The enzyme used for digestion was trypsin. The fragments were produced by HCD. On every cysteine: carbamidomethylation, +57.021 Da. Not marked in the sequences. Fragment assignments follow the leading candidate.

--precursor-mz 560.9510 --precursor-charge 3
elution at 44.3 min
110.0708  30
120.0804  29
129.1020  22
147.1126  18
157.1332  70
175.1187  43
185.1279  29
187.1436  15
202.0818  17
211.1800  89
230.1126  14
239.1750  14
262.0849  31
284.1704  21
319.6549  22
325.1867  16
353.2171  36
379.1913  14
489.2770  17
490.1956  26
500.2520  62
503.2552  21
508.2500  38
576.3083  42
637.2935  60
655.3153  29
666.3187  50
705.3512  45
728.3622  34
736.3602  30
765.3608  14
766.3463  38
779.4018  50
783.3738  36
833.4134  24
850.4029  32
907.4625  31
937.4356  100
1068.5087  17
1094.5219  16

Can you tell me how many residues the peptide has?
Residue count: 14.

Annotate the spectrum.
- y1+ +K, 147.1126
- y2+ +H, 284.1704
- y5+ +ENQ, 655.3153
- y6+ +Q, 783.3738
- y9+ +DAV, 1068.5087
- b4+, 500.2520
- b6+ +LD, 728.3622
- y1-H2O+, 129.1020
- y6-H2O+, 765.3608
- y6-NH3+, 766.3463
- imm H, 110.0708

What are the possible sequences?
(ac)-LVNMLDAVQENQHK
Assignment confidence: 99%

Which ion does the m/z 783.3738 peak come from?
The signal at m/z 783.3738 corresponds to y6+, namely the last 6 residues (QENQHK), charge 1+.